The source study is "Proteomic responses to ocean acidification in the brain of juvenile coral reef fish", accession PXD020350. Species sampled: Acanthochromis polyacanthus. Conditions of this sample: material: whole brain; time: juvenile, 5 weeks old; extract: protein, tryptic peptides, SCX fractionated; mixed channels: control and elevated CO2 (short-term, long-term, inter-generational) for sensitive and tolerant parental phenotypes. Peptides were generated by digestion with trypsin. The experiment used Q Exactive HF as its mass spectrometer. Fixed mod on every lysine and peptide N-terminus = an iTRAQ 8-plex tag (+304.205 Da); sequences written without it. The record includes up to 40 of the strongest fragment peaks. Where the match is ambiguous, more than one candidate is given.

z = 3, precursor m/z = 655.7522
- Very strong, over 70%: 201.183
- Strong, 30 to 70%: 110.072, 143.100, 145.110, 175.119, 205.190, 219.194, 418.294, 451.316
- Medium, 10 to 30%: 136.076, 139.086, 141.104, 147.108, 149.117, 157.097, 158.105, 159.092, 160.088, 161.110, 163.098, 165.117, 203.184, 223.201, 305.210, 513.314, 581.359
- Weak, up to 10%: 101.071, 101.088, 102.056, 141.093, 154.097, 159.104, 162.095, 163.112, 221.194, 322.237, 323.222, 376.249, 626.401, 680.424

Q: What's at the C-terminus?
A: R, that is, arginine.

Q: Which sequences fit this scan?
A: {"LYVINKIPQIR": 0.99}

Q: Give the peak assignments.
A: 101.071: imm(Q) | 136.076: imm(Y) | 175.119: y1 | 305.210: cleaved tag | 418.294: b1 | 513.314: y4 | 581.359: b2 | 626.401: y5 | 680.424: b3

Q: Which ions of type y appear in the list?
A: y1, y4 and y5.

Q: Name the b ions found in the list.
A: b1, b2 and b3.